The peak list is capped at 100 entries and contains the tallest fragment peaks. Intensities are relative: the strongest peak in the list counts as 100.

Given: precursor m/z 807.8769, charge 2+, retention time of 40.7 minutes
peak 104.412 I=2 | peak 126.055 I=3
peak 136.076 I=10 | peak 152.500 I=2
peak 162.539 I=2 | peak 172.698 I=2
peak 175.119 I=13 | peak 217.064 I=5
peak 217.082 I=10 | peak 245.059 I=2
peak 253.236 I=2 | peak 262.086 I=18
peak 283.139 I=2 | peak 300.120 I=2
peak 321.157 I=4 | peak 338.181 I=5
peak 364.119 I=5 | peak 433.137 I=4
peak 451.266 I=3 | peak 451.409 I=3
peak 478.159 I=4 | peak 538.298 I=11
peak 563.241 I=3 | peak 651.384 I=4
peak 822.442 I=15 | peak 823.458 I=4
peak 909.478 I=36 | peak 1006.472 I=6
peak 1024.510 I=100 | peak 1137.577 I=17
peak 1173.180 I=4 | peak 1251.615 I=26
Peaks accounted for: 175.119 [y1], 338.181 [y2], 451.266 [y3], 538.298 [y4], 651.384 [y5], 822.442 [y7], 909.478 [y8], 1024.510 [y9], 1137.577 [y10], 1251.615 [y11], 217.082 [b2], 364.119 [b3], 478.159 [b4], 321.157 [y2-NH3], 300.120 [b3-CH4SO], 262.086 [internal M[Oxidation]N], 136.076 [immonium Y]
Best candidate: SEM[Oxidation]NIDSGNLSLYR
Certainty: very strong
Modifications: oxidation on M3; Formula: C66H107N19O26S; Precursor error: +2.3 ppm; Explained intensity: 86%; Cleavages seen: 11 of 13; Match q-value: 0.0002; Protein match: TldD/PmbA (TPE_2188, S5ZPV5); Protein positions: 35-48; Residues whose order the peaks leave open: S1-E2, G8-N9

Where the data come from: Sample conditions: organism: Treponema pedis; material: cell pellet. Digest: trypsin. Tandem mass spectra were obtained on Q Exactive.